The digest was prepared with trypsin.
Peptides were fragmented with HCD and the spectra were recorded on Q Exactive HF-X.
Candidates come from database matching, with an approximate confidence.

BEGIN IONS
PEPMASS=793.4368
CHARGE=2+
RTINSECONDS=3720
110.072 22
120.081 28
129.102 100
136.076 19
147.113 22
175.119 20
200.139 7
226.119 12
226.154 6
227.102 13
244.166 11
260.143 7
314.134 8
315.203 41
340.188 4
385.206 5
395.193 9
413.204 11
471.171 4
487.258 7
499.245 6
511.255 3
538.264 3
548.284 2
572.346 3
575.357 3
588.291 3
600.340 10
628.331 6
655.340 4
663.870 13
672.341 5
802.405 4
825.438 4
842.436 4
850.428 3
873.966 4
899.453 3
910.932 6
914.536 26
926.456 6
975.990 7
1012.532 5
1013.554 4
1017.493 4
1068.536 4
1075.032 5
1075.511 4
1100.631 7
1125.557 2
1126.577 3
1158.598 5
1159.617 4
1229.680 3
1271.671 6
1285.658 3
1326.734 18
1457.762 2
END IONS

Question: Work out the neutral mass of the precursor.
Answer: First m/z − 1.00728, then × 2: 1584.859 Da.

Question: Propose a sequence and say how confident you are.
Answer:
1. KMPESVPLEFIPAK (prob. 99%)

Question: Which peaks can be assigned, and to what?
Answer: 147.113: y1 | 315.203: y3 | 575.357: y5 | 914.536: y8 | 1100.631: y10 | 1229.680: y11 | 1326.734: y12 | 663.870: y12 2+ | 1457.762: y13 | 260.143: b2 | 672.341: b6 | 1158.598: b10 | 1271.671: b11 | 129.102: y1-H2O | 200.139: y2-H2O | 314.134: internal PES | 340.188: internal PLE | 413.204: internal PESV | 487.258: internal PLEF | 600.340: internal PLEFI | 120.081: imm F

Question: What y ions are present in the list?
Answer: y1, y3, y5, y8, y10, y11, y12 and y13.

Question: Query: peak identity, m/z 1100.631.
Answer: m/z 1100.631 is y10: the last 10 residues (SVPLEFIPAK), charge 1+.

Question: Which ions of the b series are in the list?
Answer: b2, b6, b10 and b11.

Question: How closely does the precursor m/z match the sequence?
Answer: A theoretical m/z of 793.4366 puts the error at +0.3 ppm.